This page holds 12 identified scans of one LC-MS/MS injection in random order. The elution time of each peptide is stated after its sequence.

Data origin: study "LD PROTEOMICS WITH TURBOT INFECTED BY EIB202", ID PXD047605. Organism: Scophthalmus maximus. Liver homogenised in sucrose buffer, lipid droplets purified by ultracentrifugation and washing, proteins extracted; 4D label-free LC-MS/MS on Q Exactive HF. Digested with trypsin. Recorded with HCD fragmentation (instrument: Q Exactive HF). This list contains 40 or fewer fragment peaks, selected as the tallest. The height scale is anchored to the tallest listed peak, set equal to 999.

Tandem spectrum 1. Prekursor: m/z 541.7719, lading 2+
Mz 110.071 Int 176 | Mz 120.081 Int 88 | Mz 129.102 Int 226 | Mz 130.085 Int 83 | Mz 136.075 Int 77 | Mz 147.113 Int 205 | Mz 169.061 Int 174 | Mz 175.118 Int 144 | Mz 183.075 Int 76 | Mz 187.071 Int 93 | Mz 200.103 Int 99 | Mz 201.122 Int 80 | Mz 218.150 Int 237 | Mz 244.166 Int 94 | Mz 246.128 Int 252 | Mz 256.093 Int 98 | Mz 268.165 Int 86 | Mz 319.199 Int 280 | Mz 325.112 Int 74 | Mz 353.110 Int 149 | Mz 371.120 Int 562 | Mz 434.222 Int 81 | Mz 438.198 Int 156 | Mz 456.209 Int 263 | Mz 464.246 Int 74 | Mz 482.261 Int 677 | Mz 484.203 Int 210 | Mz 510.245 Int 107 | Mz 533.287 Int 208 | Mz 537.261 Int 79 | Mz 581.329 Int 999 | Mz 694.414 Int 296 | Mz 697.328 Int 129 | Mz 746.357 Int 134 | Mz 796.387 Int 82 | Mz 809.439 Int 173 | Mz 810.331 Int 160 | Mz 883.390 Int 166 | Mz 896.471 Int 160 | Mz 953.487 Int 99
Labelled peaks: y5 (581.329), y4 (482.261), b4-H2O (371.120), y6 (694.414), y3 (319.199), y2 (218.150), y1-H2O (129.102), b5-H2O (484.203), y1 (147.113), b2-H2O (169.061), y7 (809.439), y8 (896.471), y9 (953.487), b3-H2O (256.093), b2 (187.071), y1-NH3 (130.085), y2-NH3 (201.122), Imm-Y (136.075), y4-H2O (464.246)
Likeliest peptide: EGSDIVYTAK
Certainty: 0.99
tR = 12.4 min

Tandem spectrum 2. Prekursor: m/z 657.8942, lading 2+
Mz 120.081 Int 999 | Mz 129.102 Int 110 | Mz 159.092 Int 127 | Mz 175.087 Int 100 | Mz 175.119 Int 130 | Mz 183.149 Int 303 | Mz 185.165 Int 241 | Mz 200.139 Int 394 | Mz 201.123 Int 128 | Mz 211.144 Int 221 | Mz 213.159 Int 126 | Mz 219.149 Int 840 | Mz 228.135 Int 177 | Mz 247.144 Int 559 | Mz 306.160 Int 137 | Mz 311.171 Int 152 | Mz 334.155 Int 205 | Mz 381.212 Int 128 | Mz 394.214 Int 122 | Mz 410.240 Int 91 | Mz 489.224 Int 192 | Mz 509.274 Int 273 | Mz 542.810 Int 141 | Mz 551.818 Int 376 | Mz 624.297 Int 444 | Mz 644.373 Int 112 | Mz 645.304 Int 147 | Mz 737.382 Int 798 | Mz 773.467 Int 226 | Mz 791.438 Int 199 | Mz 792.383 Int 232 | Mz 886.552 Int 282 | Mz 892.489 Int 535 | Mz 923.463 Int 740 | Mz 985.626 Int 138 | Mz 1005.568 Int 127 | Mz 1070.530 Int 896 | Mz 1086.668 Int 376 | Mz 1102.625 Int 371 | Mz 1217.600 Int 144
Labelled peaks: Imm-F (120.081), y7 (892.489), y9^2+ (551.818), y9 (1102.625), a2 (185.165), y6 (791.438), y9-H2O^2+ (542.810), y1 (175.119), y8 (1005.568), b2 (213.159), y5 (644.373)
Likeliest peptide: VLPLTFLQEVR
Certainty: 0.99
tR = 72.9 min

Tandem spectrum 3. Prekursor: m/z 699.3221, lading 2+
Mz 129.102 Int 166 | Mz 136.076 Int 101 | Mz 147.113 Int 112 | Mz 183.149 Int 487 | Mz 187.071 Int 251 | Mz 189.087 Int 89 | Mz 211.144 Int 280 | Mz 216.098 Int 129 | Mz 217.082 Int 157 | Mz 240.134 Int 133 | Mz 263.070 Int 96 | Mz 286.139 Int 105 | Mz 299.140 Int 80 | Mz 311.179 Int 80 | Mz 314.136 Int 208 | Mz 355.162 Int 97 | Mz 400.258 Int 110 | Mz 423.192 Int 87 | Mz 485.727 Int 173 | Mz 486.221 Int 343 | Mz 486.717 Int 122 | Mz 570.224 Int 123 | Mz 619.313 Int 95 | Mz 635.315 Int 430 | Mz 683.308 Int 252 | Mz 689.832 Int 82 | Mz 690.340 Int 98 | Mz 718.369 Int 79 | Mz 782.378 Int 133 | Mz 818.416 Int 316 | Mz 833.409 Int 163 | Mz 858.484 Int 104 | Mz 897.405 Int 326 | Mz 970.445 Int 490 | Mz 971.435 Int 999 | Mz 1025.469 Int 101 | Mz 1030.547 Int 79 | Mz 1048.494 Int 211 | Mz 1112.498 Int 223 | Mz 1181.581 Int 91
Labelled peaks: y7 (897.405), y5 (683.308), b2 (187.071), y9 (1112.498), y9-CH4SO (1048.494), y1-H2O (129.102), y7-CH4SO (833.409), y6 (782.378), y4 (570.224), y1 (147.113), b3 (286.139), y8 (1025.469), b4-H2O (355.162), y5-CH4SO (619.313), y3 (423.192)
Likeliest peptide: EGVSQDVLM[Oxidation]M[Oxidation]EK
Certainty: 0.90
tR = 17.8 min

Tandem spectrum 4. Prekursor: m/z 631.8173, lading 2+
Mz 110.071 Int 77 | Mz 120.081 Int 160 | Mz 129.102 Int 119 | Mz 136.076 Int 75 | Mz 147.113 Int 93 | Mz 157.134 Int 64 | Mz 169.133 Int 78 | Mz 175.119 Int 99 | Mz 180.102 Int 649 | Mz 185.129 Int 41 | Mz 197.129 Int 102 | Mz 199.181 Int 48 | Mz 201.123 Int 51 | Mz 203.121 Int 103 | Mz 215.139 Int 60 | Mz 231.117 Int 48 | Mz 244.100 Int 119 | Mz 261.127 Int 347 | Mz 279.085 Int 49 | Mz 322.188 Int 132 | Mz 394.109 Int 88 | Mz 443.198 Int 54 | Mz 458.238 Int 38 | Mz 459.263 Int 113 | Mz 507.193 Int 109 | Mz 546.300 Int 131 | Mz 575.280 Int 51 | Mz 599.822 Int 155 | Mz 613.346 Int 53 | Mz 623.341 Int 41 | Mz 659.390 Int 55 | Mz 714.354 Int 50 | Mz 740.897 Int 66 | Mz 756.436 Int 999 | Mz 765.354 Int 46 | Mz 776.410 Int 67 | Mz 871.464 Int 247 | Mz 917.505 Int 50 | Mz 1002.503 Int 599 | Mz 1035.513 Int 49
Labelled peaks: y7 (756.436), y9 (1002.503), b2 (261.127), y8 (871.464), y5 (546.300), y4 (459.263), b4 (507.193), b2-CH4SO (197.129), y1 (175.119), int M[Oxidation]MD (394.109), y6 (659.390), b4-CH4SO (443.198), int LS (201.123), int M[Oxidation]M (279.085)
Likeliest peptide: LM[Oxidation]MDPLSGLNR
Certainty: 0.99
tR = 45.0 min

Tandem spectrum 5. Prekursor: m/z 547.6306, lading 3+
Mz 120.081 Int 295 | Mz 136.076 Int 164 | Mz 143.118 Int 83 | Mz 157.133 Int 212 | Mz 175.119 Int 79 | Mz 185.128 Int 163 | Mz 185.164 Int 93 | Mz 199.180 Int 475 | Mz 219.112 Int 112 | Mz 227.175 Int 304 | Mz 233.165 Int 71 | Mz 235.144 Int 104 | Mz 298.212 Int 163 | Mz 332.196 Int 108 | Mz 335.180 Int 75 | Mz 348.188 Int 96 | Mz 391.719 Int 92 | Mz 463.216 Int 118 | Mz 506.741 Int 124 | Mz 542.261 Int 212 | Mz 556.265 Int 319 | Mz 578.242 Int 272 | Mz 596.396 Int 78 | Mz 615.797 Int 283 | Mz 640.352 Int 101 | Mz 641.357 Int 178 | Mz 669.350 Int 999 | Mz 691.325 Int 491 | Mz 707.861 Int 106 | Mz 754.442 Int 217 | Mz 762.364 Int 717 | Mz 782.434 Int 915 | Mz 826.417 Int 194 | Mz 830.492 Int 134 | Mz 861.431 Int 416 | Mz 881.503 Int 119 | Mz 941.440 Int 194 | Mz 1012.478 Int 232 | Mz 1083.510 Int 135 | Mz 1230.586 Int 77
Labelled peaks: a2 (199.180), b2 (227.175), Imm-F (120.081), y11^2+ (615.797), y9 (1012.478), y10^2+ (542.261), y7 (826.417), y8 (941.440), b3 (298.212), y10 (1083.510), y9^2+ (506.741), int AIF (332.196), y13^2+ (707.861), y5 (640.352), y1 (175.119), y11 (1230.586)
Likeliest peptide: LLAIFAADGESLHQR
Certainty: 0.99
Likely also present: RNPMGLIVALDDNSK/3 at m/z 548.29, with y3 (348.188), y4 (463.216), b5 (556.265), y5 (578.242), b6 (669.350), y6 (691.325), y7 (762.364), b7 (782.434), y8 (861.431), b8 (881.503)
tR = 46.4 min

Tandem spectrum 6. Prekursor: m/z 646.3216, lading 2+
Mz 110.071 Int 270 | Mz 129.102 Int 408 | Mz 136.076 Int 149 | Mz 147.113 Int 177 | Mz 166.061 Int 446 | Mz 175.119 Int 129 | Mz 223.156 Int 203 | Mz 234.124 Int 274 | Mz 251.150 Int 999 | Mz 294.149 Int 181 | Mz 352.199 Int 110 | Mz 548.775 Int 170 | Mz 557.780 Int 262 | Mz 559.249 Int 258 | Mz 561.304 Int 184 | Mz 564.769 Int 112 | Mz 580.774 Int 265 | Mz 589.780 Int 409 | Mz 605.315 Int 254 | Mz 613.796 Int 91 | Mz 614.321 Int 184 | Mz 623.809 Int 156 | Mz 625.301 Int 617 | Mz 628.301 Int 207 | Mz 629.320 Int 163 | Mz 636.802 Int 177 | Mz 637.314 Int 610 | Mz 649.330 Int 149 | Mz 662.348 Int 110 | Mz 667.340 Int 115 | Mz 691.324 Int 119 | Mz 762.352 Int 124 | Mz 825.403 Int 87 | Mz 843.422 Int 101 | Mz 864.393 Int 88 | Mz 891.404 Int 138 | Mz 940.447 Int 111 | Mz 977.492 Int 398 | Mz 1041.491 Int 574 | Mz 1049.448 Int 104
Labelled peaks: b2 (251.150), y5 (625.301), precursor-H2O^2+ (637.314), y9 (1041.491), y10^2+ (589.780), y1-H2O (129.102), y9-CH4SO (977.492), Imm-H (110.071), y10-H2O^2+ (580.774), y10-CH4SO^2+ (557.780), a2 (223.156), precursor-CH4SO^2+ (614.321), y5-CH4SO (561.304), y2 (294.149), y1 (147.113), Imm-Y (136.076), b6-H2O (649.330), b6 (667.340), y8 (940.447), b3 (352.199)
Likeliest peptide: IHTDTVPAYM[Oxidation]K
Certainty: 0.99
tR = 9.0 min

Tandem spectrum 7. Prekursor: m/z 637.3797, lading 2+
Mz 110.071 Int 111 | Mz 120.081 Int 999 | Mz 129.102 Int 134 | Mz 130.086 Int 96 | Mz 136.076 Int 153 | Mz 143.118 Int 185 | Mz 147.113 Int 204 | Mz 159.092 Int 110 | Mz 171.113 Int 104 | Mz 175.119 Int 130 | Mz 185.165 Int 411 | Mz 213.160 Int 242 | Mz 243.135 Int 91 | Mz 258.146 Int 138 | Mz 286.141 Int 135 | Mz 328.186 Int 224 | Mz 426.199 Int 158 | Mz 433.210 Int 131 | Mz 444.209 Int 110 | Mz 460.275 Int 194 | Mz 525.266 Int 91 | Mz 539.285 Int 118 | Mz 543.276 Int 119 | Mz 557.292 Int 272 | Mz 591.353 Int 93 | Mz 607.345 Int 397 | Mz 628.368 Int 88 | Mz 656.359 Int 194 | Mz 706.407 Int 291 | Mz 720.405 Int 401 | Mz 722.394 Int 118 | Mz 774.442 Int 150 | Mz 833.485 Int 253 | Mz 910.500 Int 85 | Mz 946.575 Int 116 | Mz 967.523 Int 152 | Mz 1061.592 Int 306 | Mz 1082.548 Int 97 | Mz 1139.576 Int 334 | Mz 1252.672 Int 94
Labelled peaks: Imm-F (120.081), a2 (185.165), y6 (720.405), y9 (1061.592), y7 (833.485), b2 (213.160), b3 (328.186), int VA-CO (143.118), y1 (175.119), y8 (946.575), int VA (171.113), y5 (591.353), int IE (243.135), precursor-H2O^2+ (628.368)
Likeliest peptide: VLDLIEVFVAR
Certainty: 0.99
Likely also present: LSAGEVVIGDGGFVFALEK/3 at m/z 636.67, with y1 (147.113), y4 (460.275), b6 (557.292), y5 (607.345), b7 (656.359), y6 (706.407), y8 (910.500), y9 (967.523), y10 (1082.548), y11 (1139.576)
tR = 80.7 min

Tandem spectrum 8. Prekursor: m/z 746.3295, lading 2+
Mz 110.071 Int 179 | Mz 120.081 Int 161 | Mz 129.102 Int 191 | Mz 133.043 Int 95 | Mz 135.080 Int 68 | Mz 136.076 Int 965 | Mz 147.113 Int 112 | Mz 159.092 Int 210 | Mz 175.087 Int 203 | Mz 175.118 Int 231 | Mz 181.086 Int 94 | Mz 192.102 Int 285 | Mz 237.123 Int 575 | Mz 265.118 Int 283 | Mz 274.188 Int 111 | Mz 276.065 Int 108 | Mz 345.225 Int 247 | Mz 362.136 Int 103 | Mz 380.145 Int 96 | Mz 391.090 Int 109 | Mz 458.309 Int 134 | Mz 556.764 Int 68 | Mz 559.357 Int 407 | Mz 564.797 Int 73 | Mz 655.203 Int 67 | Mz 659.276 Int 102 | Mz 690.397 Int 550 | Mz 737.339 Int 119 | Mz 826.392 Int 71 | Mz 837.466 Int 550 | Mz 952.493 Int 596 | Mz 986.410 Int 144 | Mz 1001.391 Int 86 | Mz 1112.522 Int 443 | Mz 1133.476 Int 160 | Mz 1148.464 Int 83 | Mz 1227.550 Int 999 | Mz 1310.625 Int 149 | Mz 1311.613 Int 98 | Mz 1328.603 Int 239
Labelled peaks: y10 (1227.550), Imm-Y (136.076), y8 (952.493), a2 (237.123), y6 (690.397), y7 (837.466), y9 (1112.522), y5 (559.357), b2 (265.118), y3 (345.225), y11 (1328.603), y1 (175.118), Imm-F (120.081), y4 (458.309), y2 (274.188), int DC[Carbamidomethyl]D (391.090), int DC[Carbamidomethyl] (276.065), b3-H2O (362.136), b3 (380.145), Imm-C(cam) (133.043), y9^2+ (556.764), b5 (655.203)
Likeliest peptide: YTDC[Carbamidomethyl]DFMTLAVR
Certainty: 0.90
tR = 50.7 min

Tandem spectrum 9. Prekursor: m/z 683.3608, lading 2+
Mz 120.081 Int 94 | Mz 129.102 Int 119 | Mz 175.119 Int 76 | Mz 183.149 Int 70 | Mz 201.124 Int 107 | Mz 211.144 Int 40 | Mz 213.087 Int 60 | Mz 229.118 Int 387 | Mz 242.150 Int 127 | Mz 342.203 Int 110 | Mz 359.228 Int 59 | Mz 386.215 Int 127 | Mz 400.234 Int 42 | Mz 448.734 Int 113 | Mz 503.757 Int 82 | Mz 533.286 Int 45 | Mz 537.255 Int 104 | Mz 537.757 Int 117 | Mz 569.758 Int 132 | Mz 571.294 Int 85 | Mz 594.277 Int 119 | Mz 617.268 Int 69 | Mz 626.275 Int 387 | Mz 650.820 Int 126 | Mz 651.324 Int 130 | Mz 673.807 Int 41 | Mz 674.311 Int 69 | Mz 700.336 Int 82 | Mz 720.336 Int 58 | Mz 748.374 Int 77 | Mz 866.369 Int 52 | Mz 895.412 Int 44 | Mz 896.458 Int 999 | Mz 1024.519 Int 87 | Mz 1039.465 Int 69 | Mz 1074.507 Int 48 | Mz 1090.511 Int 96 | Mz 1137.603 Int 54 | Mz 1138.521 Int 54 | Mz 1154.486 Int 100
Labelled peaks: y8 (896.458), b2 (229.118), int LQ (242.150), y8^2+ (448.734), b3 (342.203), a2 (201.124), y9 (1024.519), y5 (571.294), y6 (700.336), y9-H2O^2+ (503.757), y1 (175.119), y10 (1137.603), y3 (400.234)
Likeliest peptide: VELQPVEGNPQR
Certainty: 0.99
Likely also present: LPDGSM[Oxidation]TNFPNR/2 at m/z 682.82, with b2 (211.144), y3 (386.215), y4 (533.286), y6 (748.374), y7 (895.412), y9 (1039.465), y10 (1154.486)
tR = 17.1 min

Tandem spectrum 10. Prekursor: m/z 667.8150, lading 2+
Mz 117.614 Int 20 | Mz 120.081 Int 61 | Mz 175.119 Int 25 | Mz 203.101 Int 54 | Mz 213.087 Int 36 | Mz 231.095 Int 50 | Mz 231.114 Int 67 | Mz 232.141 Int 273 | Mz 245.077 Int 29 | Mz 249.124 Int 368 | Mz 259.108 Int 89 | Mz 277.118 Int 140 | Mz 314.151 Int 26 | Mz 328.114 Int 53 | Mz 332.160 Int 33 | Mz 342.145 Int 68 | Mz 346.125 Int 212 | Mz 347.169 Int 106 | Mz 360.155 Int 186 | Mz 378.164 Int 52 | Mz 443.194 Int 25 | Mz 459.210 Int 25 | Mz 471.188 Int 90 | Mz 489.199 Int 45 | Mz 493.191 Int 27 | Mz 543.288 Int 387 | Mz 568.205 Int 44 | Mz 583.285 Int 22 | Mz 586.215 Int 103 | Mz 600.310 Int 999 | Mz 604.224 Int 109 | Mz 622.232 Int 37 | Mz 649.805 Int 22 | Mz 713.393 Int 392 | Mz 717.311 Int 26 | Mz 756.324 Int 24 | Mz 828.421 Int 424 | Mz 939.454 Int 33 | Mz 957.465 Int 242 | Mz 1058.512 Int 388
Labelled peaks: y6 (600.310), y8 (828.421), y7 (713.393), y10 (1058.512), y5 (543.288), a2 (249.124), y2 (232.141), y9 (957.465), int TED (346.125), b3-H2O (360.155), b2 (277.118), b5-H2O (604.224), y3 (347.169), b2-H2O (259.108), Imm-F (120.081), int TE-CO (203.101), int TED-H2O (328.114), b3 (378.164), int TE (231.095), b4-H2O (489.199), b5 (622.232), int TE-H2O (213.087), y9-H2O (939.454), int ED (245.077), int FTED (493.191), b6-H2O (717.311), y1 (175.119), int TEDL (459.210), y6-NH3 (583.285)
Likeliest peptide: EFTEDLGPVDGR
Certainty: 0.99
tR = 30.2 min

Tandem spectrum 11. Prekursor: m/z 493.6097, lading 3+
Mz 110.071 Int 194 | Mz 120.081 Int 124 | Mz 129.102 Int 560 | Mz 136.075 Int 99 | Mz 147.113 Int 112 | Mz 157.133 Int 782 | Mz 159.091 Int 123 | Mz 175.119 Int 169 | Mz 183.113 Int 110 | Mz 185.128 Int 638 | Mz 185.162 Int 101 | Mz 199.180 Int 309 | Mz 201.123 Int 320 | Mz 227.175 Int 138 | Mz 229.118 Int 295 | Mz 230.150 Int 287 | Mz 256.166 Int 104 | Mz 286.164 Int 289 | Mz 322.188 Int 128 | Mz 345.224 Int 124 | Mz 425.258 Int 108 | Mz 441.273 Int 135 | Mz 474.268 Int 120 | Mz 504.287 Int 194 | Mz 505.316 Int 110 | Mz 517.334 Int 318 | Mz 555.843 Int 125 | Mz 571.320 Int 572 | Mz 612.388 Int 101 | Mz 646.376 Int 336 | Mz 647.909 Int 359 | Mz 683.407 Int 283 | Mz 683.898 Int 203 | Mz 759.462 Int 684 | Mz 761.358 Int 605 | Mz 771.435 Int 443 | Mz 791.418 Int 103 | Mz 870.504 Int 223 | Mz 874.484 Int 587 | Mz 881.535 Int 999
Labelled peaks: a2 (157.133), b2 (185.128), y5 (571.320), y7 (771.435), y5^2+ (286.164), y8 (870.504), y9^2+ (504.287), Imm-H (110.071), y1 (175.119), y3 (345.224), Imm-W (159.091), y4 (474.268), b7-H2O (791.418)
Likeliest peptide: IAWTHVTVPEGLR
Certainty: 0.99
tR = 42.1 min

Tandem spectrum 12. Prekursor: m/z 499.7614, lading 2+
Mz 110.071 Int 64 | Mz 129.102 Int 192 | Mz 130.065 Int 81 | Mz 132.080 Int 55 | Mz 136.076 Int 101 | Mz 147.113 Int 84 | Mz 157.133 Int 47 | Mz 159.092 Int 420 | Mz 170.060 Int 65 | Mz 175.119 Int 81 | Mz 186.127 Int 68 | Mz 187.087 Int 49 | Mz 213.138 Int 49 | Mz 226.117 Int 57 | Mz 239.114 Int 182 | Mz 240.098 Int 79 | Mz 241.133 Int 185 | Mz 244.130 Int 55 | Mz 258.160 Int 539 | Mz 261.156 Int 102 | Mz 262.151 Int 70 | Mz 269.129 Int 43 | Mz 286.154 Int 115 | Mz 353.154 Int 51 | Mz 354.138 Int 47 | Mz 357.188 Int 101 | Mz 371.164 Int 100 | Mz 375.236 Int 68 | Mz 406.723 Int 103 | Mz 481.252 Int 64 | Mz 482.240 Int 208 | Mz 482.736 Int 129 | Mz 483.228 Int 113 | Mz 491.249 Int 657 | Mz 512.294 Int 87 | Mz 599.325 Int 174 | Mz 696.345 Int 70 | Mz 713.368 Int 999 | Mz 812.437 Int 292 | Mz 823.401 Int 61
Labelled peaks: y6 (713.368), precursor-NH3^2+ (491.249), a2 (258.160), Imm-W (159.092), y7 (812.437), y5 (599.325), b2 (286.154), y7^2+ (406.723), y6^2+ (357.188), y4 (512.294), y1 (175.119), y2 (262.151), y6-NH3 (696.345), y3 (375.236), Imm-H (110.071)
Likeliest peptide: WVNSHLSR
Certainty: 0.99
tR = 7.1 min